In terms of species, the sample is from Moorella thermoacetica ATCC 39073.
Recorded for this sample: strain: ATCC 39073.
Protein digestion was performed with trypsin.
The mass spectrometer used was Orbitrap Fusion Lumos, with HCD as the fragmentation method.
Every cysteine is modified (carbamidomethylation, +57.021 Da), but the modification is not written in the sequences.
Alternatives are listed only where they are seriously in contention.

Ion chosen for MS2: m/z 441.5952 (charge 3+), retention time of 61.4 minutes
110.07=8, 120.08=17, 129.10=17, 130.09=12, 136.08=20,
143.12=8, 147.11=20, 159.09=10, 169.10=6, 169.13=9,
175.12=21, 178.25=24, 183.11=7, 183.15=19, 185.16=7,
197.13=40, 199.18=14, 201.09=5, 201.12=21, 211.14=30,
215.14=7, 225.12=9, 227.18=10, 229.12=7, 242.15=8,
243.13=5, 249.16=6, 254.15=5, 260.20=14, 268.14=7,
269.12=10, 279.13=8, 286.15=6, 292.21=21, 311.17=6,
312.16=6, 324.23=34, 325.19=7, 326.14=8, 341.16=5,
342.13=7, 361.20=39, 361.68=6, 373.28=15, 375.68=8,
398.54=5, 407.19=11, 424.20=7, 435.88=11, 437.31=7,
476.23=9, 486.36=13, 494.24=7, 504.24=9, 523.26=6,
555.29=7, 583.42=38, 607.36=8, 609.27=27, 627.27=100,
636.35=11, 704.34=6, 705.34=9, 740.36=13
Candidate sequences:
  ERPEDLPLLIK (0.99)
Modifications: none
Chemical formula: C60H103N15O18
Monoisotopic mass: 1321.7606 Da
Explained intensity: 42%
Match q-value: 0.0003
Residues whose order the peaks leave open: E1-R2, P3-D5
Fragment matches:
y1: 147.11
y2: 260.20
y3: 373.28
y4: 486.36
y5: 583.42
y5++: 292.21
b2: 286.15
b5: 627.27
b6: 740.36
y1-H2O: 129.10
y1-NH3: 130.09
b2-H2O: 268.14
b2-NH3: 269.12
b4-H2O: 494.24
b5-H2O: 609.27
b6-H2O++: 361.68
int(LPL): 324.23
int(PED): 342.13
int(LPLL): 437.31